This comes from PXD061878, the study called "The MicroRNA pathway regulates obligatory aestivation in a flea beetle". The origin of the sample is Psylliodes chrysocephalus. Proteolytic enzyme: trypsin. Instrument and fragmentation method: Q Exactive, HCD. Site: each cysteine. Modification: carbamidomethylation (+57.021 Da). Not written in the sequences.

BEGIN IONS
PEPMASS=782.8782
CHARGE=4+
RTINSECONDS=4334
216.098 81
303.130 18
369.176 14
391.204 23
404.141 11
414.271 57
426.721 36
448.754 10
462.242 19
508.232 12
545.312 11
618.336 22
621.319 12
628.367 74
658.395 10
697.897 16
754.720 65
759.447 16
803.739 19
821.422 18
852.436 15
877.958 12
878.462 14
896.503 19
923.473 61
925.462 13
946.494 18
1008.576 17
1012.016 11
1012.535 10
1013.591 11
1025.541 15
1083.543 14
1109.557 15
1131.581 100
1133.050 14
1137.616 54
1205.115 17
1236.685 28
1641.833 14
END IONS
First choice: SQSSNDTFPAAMHIATAMEIEHTLMPGLK
Confidence: secure, 99%
Next best: none close
Molecular formula: C134H214N36O44S3 | Calculated monoisotopic mass: 3127.4777 Da | Protein: fumarate hydratase (PSYICH_LOCUS5614, A0A9P0GC51) | Order taken from the database: S1-Q2, S4-T7, P9-A11, A15-I20, P26-K29
What each peak is: 1131.581: y21²⁺, 216.098: b2, 754.720: y21³⁺, 414.271: y4, 803.739: y22³⁺, 896.503: y8, 946.494: y17²⁺, 303.130: b3, 821.422: y15²⁺, 1205.115: y22²⁺, 759.447: y7, 1025.541: y9, 878.462: y16²⁺+i, 1641.833: y15, 621.319: PAAMHI internal, 877.958: y16²⁺, 508.232: PAAMH internal, 545.312: y5, 1012.016: y18²⁺, 404.141: SSND internal, 448.754: y8²⁺, 658.395: y6